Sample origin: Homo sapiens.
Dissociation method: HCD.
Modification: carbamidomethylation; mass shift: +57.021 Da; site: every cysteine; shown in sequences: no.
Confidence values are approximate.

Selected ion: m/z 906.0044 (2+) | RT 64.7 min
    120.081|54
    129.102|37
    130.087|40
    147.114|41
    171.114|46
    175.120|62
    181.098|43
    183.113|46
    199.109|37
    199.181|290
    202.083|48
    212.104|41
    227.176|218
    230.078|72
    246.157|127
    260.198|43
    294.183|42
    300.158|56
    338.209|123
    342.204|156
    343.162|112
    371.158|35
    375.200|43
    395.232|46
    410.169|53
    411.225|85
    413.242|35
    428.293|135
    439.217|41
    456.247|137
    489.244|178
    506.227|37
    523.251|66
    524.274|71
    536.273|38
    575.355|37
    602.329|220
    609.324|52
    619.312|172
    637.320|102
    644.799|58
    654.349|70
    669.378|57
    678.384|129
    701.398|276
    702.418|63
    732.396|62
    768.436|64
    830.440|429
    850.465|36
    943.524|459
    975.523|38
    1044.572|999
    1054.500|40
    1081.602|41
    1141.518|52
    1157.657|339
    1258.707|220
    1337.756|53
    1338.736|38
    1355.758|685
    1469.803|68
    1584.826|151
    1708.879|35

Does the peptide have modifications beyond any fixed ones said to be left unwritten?
No, none to report.

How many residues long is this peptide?
16 residues long.

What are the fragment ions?
171.11 int(PT-CO)
175.12 y(1)
181.10 int(PT-H2O)
199.11 int(PT)
199.18 a(2)
202.08 int(DN-CO)
212.10 int(NP)
227.18 b(2)
230.08 int(DN)
246.16 y(2)
342.20 b(3)
343.16 int(LDN)
375.20 y(3)
413.24 int(PTLT)
439.22 b(4)-NH3
456.25 b(4)
489.24 y(4)
536.27 b(5)-NH3
602.33 y(5)
637.32 b(6)-NH3
654.35 b(6)
669.38 y(12)-H2O(2+)
678.38 y(12)(2+)
701.40 y(6)
830.44 y(7)
850.47 b(8)-H2O
943.52 y(8)
1044.57 y(9)
1157.66 y(10)
1258.71 y(11)
1337.76 y(12)-H2O
1338.74 y(12)-NH3
1355.76 y(12)
1469.80 y(13)
1584.83 y(14)

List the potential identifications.
ILDNPTLTLEVLNEAR (0.99)

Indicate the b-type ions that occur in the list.
b2, b3, b4 and b6.